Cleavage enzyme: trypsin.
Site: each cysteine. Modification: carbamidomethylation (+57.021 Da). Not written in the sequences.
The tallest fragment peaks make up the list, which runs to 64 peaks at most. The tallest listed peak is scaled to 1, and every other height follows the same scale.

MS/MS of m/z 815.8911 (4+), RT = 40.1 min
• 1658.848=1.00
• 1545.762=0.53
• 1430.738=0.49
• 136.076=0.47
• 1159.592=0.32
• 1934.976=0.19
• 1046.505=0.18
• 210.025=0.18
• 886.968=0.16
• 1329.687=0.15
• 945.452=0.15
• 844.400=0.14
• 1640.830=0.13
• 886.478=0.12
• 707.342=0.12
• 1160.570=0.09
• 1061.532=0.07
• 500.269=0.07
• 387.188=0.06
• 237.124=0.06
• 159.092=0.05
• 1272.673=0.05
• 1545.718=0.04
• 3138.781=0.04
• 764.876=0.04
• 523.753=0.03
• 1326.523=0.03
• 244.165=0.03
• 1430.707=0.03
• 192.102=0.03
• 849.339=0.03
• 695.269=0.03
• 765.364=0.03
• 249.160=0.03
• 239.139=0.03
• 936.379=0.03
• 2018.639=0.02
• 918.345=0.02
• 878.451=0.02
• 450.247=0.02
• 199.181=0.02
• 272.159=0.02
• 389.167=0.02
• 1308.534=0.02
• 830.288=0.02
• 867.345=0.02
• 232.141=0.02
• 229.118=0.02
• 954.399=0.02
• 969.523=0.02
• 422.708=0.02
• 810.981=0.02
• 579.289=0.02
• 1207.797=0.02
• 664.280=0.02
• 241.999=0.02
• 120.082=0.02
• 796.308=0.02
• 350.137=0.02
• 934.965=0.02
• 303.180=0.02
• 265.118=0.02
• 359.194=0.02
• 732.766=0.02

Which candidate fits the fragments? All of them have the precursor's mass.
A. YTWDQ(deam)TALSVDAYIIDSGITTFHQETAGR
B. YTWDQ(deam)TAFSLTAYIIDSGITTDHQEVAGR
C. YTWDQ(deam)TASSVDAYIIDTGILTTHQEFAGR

C, YTWDQ(deam)TASSVDAYIIDTGILTTHQEFAGR. Looking at matched b and y ions, we get 9 for A, 6 for B and 24 for C.

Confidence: 95%
Peak annotations:
| m/z | ion |
|---|---|
| 1658.848 | y15+ |
| 1545.762 | y14+ |
| 1430.738 | y13+ |
| 136.076 | Y immonium |
| 1159.592 | y10+ |
| 1934.976 | y17+ |
| 1046.505 | y9+ |
| 1329.687 | y12+ |
| 945.452 | y8+ |
| 844.400 | y7+ |
| 1640.830 | y15-H2O+ |
| 886.478 | y16++ |
| 707.342 | y6+ |
| 387.188 | internal IDTG |
| 237.124 | a2+ |
| 159.092 | W immonium |
| 1272.673 | y11+ |
| 764.876 | y14-NH3++ |
| 523.753 | y9++ |
| 1326.523 | b12+ |
| 849.339 | b7-H2O+ |
| 695.269 | b5+ |
| 936.379 | b8-H2O+ |
| 450.247 | y4+ |
| 272.159 | internal TGI |
| 389.167 | internal Q(deam)TAS |
| 1308.534 | b12-H2O+ |
| 867.345 | b7+ |
| 232.141 | y2+ |
| 229.118 | internal ID |
| 954.399 | b8+ |
| 422.708 | y7++ |
| 579.289 | y5+ |
| 120.082 | F immonium |
| 796.308 | b6+ |
| 350.137 | internal DAY |
| 303.180 | y3+ |
| 265.118 | b2+ |